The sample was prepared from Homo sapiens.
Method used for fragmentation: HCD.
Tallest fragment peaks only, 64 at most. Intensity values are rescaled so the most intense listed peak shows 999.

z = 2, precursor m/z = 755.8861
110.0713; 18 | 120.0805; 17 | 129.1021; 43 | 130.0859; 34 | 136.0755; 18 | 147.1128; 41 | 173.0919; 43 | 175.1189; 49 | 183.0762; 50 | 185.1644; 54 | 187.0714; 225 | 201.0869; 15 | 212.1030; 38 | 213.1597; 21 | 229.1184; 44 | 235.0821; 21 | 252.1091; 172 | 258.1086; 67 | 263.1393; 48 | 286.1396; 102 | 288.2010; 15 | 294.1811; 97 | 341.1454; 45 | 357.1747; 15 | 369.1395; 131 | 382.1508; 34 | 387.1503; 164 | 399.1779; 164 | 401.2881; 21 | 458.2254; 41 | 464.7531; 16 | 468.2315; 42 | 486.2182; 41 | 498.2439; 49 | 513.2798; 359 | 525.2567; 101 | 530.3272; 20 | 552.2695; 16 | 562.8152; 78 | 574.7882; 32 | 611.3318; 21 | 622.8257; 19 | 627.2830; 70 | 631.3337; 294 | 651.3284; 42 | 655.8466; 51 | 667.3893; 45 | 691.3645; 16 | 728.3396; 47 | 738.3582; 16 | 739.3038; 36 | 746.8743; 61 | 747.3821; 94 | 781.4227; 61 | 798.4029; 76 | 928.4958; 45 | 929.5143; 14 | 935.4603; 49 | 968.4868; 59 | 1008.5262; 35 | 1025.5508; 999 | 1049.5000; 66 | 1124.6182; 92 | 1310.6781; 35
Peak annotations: y1 at 175.12, y2 at 288.20, y3 at 401.29, y4 at 530.33, y5 at 667.39, y6 at 781.42, y7 at 928.50, y7++ at 464.75, y8 at 1025.55, y8++ at 513.28, y9 at 1124.62, y9++ at 562.82, y11 at 1310.68, y11++ at 655.85, y12++ at 691.36, b2 at 201.09, b3 at 258.11, b4 at 387.15, b5 at 486.22, y8-NH3 at 1008.53, b2-H2O at 183.08, b4-H2O at 369.14, a2 at 173.09, a5 at 458.23, prec-H2O++ at 746.87, int. GE at 187.07, int. EV at 229.12, int. NH at 252.11, int. GEV at 286.14, int. AGEV at 357.17, int. FNH at 399.18, int. PFNHEI at 738.36, H immonium at 110.07, F immonium at 120.08, prec-H2O++ isotope at 747.38
Suggested sequence: EAGEVPFNHEILR
Estimated probability: 0.99
Alternative assignments: nothing close
Chemical formula: C67H103N19O21
Precursor mass error: +0.0 ppm
Cleavages seen: 12 of 12
Precursor neutral mass: 1509.758 Da